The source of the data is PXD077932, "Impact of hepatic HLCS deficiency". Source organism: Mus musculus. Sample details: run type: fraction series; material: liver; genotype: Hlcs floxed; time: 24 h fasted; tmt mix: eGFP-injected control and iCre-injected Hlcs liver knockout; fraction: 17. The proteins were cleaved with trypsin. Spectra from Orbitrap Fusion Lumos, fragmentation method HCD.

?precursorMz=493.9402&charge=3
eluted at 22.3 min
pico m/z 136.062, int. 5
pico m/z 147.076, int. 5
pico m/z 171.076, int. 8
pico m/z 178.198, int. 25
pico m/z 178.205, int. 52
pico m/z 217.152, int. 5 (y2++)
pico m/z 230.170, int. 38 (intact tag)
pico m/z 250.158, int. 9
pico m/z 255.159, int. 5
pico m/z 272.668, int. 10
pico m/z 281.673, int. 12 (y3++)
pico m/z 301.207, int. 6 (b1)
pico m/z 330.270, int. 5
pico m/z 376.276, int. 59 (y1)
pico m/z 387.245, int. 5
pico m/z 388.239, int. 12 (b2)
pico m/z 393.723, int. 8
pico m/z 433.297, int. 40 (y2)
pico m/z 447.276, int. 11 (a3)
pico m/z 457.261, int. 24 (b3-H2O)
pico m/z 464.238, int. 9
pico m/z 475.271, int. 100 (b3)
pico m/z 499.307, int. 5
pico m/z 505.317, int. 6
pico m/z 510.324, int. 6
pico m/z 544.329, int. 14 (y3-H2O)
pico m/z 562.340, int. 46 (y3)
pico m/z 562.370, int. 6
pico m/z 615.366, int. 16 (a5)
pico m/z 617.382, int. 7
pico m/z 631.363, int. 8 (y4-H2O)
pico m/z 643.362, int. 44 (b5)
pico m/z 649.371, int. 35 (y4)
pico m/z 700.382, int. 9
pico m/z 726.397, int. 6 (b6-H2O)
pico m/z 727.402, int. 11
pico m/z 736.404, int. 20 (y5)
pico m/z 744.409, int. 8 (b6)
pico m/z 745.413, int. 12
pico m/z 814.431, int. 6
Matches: {"(tmt)-ASSPATSSQ(deam)GK(tmt)": "confident"}
Mods: a TMT 6/10/11-plex tag on the N-terminus, deamidation on Q9 and a TMT 6/10/11-plex tag on K11
Precursor error: +0.4 ppm
Backbone bonds with an ion: 9 of 10
From protein: Ribosome-binding protein 1 (Rrbp1, Q99PL5)
Location: 189-199
Measured neutral mass: 1478.799 Da